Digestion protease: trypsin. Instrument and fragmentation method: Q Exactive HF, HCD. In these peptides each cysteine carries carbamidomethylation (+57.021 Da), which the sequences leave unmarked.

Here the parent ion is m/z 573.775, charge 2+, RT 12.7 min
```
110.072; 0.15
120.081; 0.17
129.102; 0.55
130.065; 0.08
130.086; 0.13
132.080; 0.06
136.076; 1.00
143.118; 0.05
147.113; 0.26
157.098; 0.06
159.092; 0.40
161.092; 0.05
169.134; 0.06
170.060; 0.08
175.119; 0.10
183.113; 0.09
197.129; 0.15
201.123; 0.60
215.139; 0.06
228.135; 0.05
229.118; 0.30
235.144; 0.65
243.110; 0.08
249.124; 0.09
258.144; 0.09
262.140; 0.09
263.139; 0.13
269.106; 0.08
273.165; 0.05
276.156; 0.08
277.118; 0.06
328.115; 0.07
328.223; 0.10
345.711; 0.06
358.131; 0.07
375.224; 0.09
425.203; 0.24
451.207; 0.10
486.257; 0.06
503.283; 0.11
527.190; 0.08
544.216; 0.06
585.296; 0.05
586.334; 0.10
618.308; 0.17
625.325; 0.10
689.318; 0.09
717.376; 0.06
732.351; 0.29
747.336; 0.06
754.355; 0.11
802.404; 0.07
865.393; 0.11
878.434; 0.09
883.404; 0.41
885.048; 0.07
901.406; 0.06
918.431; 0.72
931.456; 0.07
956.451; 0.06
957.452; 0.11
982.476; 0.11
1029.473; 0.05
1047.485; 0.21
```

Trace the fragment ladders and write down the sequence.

From precursor m/z 573.775 and charge 2+, the neutral mass comes to 1145.535 Da.

y-ion ladder, read starting at the C-terminus, from H2O plus a proton (19.018):
y1 147.113: +128.095 = K
y2 276.156: +129.043 = E
y3 375.224: +99.068 = V
y4 503.283: +128.059 = Q
y5 618.308: +115.025 = D
y6 732.351: +114.043 = N
y7 918.431: +186.080 = W
y8 1047.485: +129.054 = E
What remains between the final y ion and the whole peptide (MH+)? 99.06 = V

The peptide in the match is VEWNDQVEK, at 1145.535 Da by calculation.

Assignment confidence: almost certain
Ions assigned:
ion	m/z
y1-H2O	129.102
y1-NH3	130.086
y1	147.113
immonium W	159.092
a2	201.123
b2	229.118
y2-H2O	258.144
y2	276.156
y3	375.224
y7-NH3^2+	451.207
y4-NH3	486.257
y4	503.283
int(WNDQ)	544.216
y5	618.308
y6	732.351
y7-NH3	901.406
y7	918.431
y8-H2O	1029.473
y8	1047.485